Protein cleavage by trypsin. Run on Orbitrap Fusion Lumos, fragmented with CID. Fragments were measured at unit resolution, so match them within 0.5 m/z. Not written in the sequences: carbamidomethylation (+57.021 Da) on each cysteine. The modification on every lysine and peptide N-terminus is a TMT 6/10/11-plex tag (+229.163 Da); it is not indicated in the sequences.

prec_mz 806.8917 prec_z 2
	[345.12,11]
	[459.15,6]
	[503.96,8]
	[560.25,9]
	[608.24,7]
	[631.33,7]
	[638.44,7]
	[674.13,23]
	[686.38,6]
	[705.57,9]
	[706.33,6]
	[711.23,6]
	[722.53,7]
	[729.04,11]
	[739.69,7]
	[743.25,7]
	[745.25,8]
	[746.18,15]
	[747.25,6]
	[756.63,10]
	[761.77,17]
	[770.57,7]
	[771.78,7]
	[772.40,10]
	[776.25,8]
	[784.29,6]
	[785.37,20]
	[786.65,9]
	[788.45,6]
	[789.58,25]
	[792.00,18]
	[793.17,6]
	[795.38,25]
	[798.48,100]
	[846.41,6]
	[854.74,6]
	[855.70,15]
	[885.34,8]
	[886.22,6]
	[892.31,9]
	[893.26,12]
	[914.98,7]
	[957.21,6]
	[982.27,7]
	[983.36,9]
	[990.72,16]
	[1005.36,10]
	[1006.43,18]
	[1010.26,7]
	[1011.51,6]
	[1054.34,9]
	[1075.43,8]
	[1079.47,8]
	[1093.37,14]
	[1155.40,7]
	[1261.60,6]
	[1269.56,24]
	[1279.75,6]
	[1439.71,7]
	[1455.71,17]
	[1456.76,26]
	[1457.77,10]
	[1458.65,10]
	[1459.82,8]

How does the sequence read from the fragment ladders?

Neutral precursor mass: 1611.769 Da, from m/z 806.8917 at charge 2+.

b-ion series, N-terminus onward, starting at 1.007 (a proton):
b1 345.12: +344.11 = D with the terminal +229.16
b2 459.15: +114.03 = N
b3 560.25: +101.10 = T
b4 631.33: +71.08 = A
b5 745.25: +113.92 = N
b6 892.31: +147.06 = F
b7 1005.36: +113.05 = L/I
(MH+ - H2O) less the final b ion: 589.41 = a gap (residues unknown)

Result: DNTANFL[gap 589.41], incomplete where a mass is shown. Leu and Ile weigh the same, so both are written L.

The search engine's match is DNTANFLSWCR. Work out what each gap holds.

589.41 = SWC(cam)R (calculated 589.243)
Total: 1611.767 Da calculated, 1611.769 Da from the precursor.

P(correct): 0.99
Explained peaks: 345.12 = b1 | 459.15 = b2 | 560.25 = b3 | 608.24 = y4 | 631.33 = b4 | 745.25 = b5 | 892.31 = b6 | 982.27 = y7 | 1005.36 = b7 | 1075.43 = b8-NH3 | 1261.60 = b9-NH3